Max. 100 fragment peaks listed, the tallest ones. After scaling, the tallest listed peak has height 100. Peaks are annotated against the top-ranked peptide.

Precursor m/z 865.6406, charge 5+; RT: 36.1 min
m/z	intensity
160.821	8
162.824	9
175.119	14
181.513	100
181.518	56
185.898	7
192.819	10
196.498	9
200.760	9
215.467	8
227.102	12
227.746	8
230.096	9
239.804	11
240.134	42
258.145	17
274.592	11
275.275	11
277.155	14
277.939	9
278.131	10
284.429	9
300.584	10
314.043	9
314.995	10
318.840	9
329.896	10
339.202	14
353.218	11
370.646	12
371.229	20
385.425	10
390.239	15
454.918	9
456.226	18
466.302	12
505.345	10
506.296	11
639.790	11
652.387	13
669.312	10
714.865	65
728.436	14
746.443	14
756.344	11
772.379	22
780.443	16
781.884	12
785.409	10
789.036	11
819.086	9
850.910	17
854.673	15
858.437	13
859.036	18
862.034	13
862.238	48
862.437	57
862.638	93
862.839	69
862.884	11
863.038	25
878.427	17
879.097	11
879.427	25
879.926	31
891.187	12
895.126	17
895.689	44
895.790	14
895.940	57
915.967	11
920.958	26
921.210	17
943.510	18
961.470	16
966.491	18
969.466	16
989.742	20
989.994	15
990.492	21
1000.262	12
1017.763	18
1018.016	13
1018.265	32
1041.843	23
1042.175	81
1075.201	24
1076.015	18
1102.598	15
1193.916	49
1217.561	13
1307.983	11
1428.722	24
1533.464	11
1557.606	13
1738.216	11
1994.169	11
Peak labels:
175.119: y1 +R
652.387: y5
780.443: y6 +Q
943.510: y7 +Y
1428.722: y12
714.865: y12^2+
772.379: y13^2+ +D
879.427: y15^2+ +DV
1041.843: y27^3+
258.145: b2 +EK
371.229: b3 +L
746.443: b6 +LYV
1102.598: b9 +PC(+57.02)V
240.134: b2-H2O
353.218: b3-H2O
466.302: b4-H2O
728.436: b6-H2O
862.034: precursor-H2O^5+
862.238: precursor-NH3^5+
390.239: internal LLY
456.226: internal VPC(+57.02)V
862.437: precursor-NH3^5+ isotope
862.638: precursor-NH3^5+ 2nd isotope
862.839: precursor-NH3^5+ 3rd isotope
879.926: y15^2+ isotope
1042.175: y27^3+ isotope
Potential peptides:
* EKLLYVPC(+57.02)VVPDHSRPDYIATIDVDPESATYQQVIHR [90%]
Modified residues: carbamidomethylation on C8 | Theoretical neutral mass: 4323.1634 Da | Precursor error: +0.7 ppm | Matched intensity: 40% | Cleavages seen: 12 of 36 | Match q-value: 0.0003 | Species: Chlamydomonas reinhardtii | Neutral mass: 4323.167 Da

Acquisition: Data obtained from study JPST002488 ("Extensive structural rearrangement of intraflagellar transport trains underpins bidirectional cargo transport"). Sample organism: Chlamydomonas reinhardtii. Deciliated cilia cross-linked in situ with 1 mM DSSO, acetone precipitated, reduced, alkylated, digested with trypsin/LysC, C18 desalted, fractionated by Superdex 30 size exclusion chromatography; Orbitrap Eclipse LC-MS with FAIMS at several compensation voltages. The sample was digested using trypsin. For these measurements the instrument was Orbitrap Eclipse.